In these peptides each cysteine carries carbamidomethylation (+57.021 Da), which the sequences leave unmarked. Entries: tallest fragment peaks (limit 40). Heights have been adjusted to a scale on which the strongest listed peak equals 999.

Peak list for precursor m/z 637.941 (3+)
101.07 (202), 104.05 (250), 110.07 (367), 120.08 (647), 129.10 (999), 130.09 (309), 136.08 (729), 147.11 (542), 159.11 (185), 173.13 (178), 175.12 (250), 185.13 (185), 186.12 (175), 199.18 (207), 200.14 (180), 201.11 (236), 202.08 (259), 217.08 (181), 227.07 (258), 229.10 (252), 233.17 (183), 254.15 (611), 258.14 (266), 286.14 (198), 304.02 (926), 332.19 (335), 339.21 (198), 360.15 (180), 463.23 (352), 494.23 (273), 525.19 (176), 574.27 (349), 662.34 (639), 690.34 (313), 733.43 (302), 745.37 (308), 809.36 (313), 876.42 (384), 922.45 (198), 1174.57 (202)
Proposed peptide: EDSNPMMANLM(ox)AQMGQK
Match confidence: 0.90
Modified residues: oxidation on M11
Calculated monoisotopic mass: 1910.7995 Da
Share of listed intensity explained: 44%
Bonds covered: 6 of 16
Source protein: Chaperone protein HtpG (htpG, A0AAI8MM16)
Measured neutral mass: 1910.801 Da
Annotated peaks:
y1	147.11
y3	332.19
y4	463.23
y6	662.34
y7	809.36
y8	922.45
y1-H2O	129.10
y1-NH3	130.09
y2-NH3	258.14
y5-NH3	574.27
y7-CH4SO	745.37
y11-CH4SO	1174.57
b2-H2O	227.07
b5-H2O	525.19
a2	217.08
imm Q	101.07
imm M	104.05

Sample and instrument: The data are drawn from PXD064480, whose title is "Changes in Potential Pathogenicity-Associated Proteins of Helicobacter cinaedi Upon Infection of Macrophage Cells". Sample source (organism): Helicobacter cinaedi CCUG 18818 = ATCC BAA-847. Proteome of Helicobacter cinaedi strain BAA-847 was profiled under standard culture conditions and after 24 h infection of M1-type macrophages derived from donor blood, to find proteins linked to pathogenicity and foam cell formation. Recorded for this sample: strain: ATCC BAA-847. The enzyme used for digestion was trypsin. Recorded on Q Exactive HF.